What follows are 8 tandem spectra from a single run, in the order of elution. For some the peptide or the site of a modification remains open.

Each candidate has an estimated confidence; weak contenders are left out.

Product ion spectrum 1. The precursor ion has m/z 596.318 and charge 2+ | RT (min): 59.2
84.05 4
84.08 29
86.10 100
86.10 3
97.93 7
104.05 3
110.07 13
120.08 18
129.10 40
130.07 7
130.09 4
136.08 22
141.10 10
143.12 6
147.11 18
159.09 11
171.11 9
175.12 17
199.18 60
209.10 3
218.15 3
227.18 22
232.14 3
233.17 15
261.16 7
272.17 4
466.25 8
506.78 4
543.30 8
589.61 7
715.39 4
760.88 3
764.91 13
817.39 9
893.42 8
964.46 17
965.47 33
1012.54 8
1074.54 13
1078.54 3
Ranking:
#1 IIFSYTPHGR with an M+1 precursor (98%)
Explained intensity: 60%; Bond coverage: 5 of 9; Source protein: Uncharacterized protein (NEMVEDRAFT_v1g218450, A7SW82); Protein positions: 230-239; Organism: Nematostella vectensis
Matched peaks:
imm(L/I)	86.10
a2	199.18
y8 iso1	965.47
b2	227.18
imm(Y)	136.08
imm(F)	120.08
y1	175.12
y8	964.46
int(IF-CO)	233.17
imm(H)	110.07
y7	817.39
y4	466.25
int(IF)	261.16
y2	232.14

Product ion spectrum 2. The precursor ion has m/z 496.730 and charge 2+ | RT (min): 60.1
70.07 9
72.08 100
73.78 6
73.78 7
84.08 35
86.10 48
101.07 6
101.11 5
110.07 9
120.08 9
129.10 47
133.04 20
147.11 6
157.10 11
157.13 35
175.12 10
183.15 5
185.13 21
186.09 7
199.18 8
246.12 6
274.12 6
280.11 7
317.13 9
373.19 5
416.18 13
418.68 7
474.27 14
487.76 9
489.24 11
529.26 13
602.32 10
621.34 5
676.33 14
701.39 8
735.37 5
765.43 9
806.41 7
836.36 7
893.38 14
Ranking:
#1 VGC(+57.02)FLDN(-17.03)GK (70%)
Matched peaks:
imm(V)	72.08
imm(L/I)	86.10
a2	129.10
imm(K-NH3)	84.08
imm(C(cam))	133.04
y6	676.33
y8	893.38
y5	529.26
y4	416.18
b2	157.10
imm(F)	120.08
b3	317.13
y7++	418.68
y7	836.36
y1	147.11
imm(K)	101.11

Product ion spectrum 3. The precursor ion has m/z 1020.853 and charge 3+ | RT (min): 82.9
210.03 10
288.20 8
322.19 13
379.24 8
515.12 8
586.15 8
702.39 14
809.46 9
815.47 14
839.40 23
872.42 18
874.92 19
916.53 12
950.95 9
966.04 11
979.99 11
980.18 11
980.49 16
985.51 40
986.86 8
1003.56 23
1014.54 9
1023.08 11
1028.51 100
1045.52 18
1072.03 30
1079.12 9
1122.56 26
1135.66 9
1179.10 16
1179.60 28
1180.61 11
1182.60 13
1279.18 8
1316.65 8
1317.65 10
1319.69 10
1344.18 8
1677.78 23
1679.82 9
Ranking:
#1 MKLESLLTSPPIAPSSSHHSANVQEELR with an M+2 precursor (90%)
Explained intensity: 65%; Bond coverage: 11 of 27; Source protein: Eukaryotic translation initiation factor 4 gamma 2 (NEMVEDRAFT_v1g130495, A7ST03); Protein positions: 640-667; Organism: Nematostella vectensis
Matched peaks:
y19++	1028.51
y20++	1072.03
y22++ iso1	1179.60
y21++	1122.56
b9	1003.56
y15	1677.78
y15++	839.40
y16++	874.92
y9	1045.52
y18++ iso1	980.49
y22++	1179.10
b7	815.47
b6	702.39
y10	1182.60
b8	916.53
b11-NH3	1180.61
y18++	979.99
y24++	1279.18
y2	288.20
int(PPIA)	379.24

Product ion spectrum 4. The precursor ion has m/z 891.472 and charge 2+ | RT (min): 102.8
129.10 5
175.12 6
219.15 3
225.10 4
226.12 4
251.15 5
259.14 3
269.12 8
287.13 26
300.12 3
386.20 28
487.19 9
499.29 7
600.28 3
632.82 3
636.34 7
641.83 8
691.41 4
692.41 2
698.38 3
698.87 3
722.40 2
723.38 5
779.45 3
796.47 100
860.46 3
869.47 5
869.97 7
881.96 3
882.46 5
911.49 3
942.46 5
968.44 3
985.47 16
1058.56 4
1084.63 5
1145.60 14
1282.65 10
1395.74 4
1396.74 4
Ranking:
#1 VFSTSSSPTSILVLGER with an M+2 precursor (50%)
Matched peaks:
y2-NH3	287.13
y1	175.12
parent-NH3++ iso1	882.46
y10	1084.63
parent-NH3++	881.96
a2	219.15

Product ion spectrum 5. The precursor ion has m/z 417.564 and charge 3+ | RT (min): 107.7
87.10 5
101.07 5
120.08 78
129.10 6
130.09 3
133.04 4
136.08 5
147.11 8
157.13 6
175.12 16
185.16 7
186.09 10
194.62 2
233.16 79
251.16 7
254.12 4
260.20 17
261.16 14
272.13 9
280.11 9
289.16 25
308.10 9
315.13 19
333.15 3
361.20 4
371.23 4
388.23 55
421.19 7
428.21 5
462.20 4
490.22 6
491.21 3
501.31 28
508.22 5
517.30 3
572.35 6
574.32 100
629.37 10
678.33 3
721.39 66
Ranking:
#1 YGVAFPNLVNR with an M+1 precursor (50%)
Matched peaks:
imm(F)	120.08
y3	388.23
y4	501.31
y2	289.16
y1	175.12
y2-NH3	272.13
y4++	251.16
imm(Y)	136.08
y3++	194.62

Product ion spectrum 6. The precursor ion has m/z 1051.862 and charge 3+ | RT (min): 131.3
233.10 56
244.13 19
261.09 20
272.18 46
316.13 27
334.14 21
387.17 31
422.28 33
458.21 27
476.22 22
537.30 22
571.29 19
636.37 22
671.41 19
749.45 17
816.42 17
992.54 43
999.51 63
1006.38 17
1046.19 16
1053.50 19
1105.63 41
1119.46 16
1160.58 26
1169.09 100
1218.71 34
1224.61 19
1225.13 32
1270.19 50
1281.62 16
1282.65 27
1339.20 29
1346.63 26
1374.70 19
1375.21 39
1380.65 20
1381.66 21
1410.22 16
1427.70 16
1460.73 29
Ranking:
#1 TMTAALNIPHFGYC(+57.02)DEILLNELVDFKK with an M+1 precursor (99%)
Explained intensity: 64%; Bond coverage: 13 of 26; Source protein: Dihydrolipoamide acetyltransferase component of pyruvate dehydrogenase complex (NEMVEDRAFT_v1g90374, A7RQN7); Protein positions: 197-223; Organism: Nematostella vectensis
Matched peaks:
y19++	1169.09
b2	233.10
y8	992.54
y9	1105.63
y23++ iso1	1375.21
y10	1218.71
y3	422.28
b4-H2O	387.17
y22++	1339.20
y25++	1460.73
b3-H2O	316.13
b5-H2O	458.21
y21++	1282.65
y19-NH3++	1160.58
y4	537.30
y5	636.37
b5	476.22
b3	334.14
b6-H2O	571.29
int(TAA)	244.13
y23++	1374.70
b8	816.42
y6	749.45
y24++	1410.22

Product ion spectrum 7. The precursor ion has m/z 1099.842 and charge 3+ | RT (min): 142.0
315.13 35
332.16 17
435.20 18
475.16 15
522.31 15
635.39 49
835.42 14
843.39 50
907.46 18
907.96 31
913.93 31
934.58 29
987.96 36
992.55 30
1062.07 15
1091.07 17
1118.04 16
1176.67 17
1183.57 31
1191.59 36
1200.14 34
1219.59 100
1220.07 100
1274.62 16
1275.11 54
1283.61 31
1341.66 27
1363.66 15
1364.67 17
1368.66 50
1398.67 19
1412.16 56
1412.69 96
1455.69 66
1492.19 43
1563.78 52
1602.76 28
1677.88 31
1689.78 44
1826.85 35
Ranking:
#1 ADQC(+57.02)SGLQGFFIFHSFGGGTGSGFSSLLMER (90%)
Explained intensity: 48%; Bond coverage: 13 of 30; Source protein: Tubulin alpha chain (NEMVEDRAFT_v1g242597, A7S3G2); Protein positions: 126-156; Organism: Nematostella vectensis
Matched peaks:
y23++	1219.59
y15	1455.69
y27++	1412.16
y24-NH3++	1275.11
y26++	1368.66
y17	1689.78
y28++	1492.19
b3	315.13
y18	1826.85
y11	1183.57
y24++	1283.61
y18++	913.93
y16	1602.76
y14	1398.67
y3	435.20
y24-H2O++	1274.62
b4	475.16
y7	835.42

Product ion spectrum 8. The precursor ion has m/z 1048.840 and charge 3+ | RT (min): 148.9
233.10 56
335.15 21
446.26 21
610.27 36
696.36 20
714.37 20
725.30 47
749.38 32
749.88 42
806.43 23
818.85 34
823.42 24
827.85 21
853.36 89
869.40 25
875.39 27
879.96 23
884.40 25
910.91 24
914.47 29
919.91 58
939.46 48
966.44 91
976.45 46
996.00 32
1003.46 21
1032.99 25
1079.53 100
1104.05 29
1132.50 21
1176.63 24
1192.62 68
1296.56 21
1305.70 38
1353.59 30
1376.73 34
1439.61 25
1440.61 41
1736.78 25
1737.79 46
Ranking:
#1 NDELKHWEEDADATLALIILQDQFC(+57.02)R with an M+1 precursor (90%)
Explained intensity: 61%; Bond coverage: 11 of 25; Source protein: DUF924-domain-containing protein (NEMVEDRAFT_v1g214160, A7SLK6); Protein positions: 103-128; Organism: Nematostella vectensis
Matched peaks:
y8	1079.53
y7	966.44
y6	853.36
y9	1192.62
b16++	919.91
y3-NH3++	233.10
y5	725.30
b17++	976.45
y10	1305.70
y4	610.27
y11	1376.73
b14-H2O++	818.85
b15-H2O++	875.39
b18++	1032.99
b15++	884.40
b16-H2O++	910.91
y15-H2O++	879.96
b10	1296.56
b14++	827.85
y2	335.15

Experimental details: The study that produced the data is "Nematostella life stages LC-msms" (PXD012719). This sample is of Nematostella vectensis origin. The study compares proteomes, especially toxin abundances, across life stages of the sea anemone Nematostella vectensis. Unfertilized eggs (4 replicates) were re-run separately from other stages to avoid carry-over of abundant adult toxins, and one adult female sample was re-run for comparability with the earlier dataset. Protease for the digest: trypsin. Fragmentation by HCD; spectra measured on Q Exactive.